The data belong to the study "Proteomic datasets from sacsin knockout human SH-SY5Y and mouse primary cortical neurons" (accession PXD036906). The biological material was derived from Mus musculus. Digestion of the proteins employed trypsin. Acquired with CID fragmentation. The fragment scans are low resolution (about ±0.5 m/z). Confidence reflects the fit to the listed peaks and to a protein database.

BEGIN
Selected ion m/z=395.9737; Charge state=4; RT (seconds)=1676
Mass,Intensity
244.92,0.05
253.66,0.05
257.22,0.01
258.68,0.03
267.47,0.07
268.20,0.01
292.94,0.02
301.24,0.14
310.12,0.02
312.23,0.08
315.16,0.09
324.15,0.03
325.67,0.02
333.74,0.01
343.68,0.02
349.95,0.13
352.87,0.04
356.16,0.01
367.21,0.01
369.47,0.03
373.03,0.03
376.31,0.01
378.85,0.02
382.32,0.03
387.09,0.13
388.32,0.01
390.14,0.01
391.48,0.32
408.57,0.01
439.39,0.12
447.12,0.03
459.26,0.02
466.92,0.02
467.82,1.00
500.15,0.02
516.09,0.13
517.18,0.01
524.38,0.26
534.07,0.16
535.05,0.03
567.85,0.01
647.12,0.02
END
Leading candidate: (+229.16)-C(+57.02)GSLGNIHHK(+229.16) (confident, 99%)
Calculated monoisotopic mass: 1579.8659 Da | Cleavages seen: 6 of 9 | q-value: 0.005 | Taxon: Mus musculus | Precursor neutral mass: 1579.866 Da | Order taken from the database: C1-G2, H8-K10
Peak assignments:
- 312.23: y6+++
- 325.67: y3++
- 349.95: y7+++
- 352.87: b5++
- 382.32: y4++
- 391.48: prec-H2O++++
- 439.39: y5++
- 447.12: b2+
- 467.82: y6++
- 524.38: y7++
- 534.07: b3+